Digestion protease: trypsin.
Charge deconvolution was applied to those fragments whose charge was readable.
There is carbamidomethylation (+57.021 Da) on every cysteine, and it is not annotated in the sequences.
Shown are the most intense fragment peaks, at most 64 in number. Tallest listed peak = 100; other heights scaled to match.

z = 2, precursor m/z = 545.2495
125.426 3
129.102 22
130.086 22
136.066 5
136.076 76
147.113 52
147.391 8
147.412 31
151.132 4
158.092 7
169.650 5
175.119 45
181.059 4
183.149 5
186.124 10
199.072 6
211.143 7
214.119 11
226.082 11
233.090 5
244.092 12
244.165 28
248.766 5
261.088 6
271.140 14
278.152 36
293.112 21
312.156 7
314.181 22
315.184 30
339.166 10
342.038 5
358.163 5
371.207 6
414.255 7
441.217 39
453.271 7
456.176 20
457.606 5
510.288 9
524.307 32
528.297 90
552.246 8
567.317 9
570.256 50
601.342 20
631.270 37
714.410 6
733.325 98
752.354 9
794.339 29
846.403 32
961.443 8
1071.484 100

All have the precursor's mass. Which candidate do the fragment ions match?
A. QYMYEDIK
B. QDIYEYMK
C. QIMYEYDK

Answer: B, QDIYEYMK.

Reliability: very high, 99%
Ions assigned:
m/z 147.113: y1+
m/z 278.152: y2+
m/z 441.217: y3+
m/z 570.256: y4+
m/z 733.325: y5+
m/z 846.403: y6+
m/z 961.443: y7+
m/z 244.092: b2+
m/z 129.102: y1-H2O+
m/z 130.086: y1-NH3+
m/z 552.246: y4-H2O+
m/z 358.163: y5-H2O++
m/z 226.082: b2-H2O+
m/z 339.166: b3-H2O+
m/z 631.270: b5-H2O+
m/z 794.339: b6-H2O+
m/z 293.112: YE internal
m/z 456.176: YEY internal
m/z 136.076: imm(Y)